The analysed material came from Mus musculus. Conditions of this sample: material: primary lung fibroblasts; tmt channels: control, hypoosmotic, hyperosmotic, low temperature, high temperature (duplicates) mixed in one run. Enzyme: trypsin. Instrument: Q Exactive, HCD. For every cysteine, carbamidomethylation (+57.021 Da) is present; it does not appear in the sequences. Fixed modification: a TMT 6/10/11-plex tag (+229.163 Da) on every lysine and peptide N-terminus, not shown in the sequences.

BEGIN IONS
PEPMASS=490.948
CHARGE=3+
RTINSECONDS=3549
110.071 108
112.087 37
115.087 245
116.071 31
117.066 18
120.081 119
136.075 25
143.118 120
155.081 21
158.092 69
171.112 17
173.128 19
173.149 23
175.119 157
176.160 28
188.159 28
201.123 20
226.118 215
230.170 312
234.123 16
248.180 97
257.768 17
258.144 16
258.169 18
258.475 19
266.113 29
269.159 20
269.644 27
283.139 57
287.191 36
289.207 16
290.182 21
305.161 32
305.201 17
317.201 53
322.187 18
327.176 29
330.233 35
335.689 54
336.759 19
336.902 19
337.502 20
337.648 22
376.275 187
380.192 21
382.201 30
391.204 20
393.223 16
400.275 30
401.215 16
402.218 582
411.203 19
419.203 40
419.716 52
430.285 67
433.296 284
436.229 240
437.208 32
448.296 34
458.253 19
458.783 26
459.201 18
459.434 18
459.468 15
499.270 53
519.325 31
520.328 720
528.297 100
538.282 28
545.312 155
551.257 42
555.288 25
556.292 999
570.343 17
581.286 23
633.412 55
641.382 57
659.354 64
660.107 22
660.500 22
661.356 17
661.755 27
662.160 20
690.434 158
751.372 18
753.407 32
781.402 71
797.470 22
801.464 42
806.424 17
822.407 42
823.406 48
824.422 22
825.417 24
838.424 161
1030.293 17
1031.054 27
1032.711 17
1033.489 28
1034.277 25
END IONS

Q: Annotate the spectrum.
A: y1 = 376.275 | y2 = 433.296 | y3 = 520.328 | y4 = 633.412 | y5 = 690.434 | b1 = 287.191 | b2 = 402.218 | b3 = 499.270 | b4 = 556.292 | b6 = 781.402 | b7 = 838.424 | y6-17 = 801.464 | b4-18 = 538.282 | a4 = 528.297 | a6 = 753.407 | GI-28 internal = 143.118 | PG internal = 155.081 | GI internal = 171.112 | IS-28 internal = 173.128 | IS internal = 201.123 | PQ internal = 226.118 | GIS internal = 258.144 | GPQ internal = 283.139 | PGPQ internal = 380.192 | intact tag = 230.170

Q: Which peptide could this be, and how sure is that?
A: GDPGPQGISGK (99%)

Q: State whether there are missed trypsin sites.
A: Zero.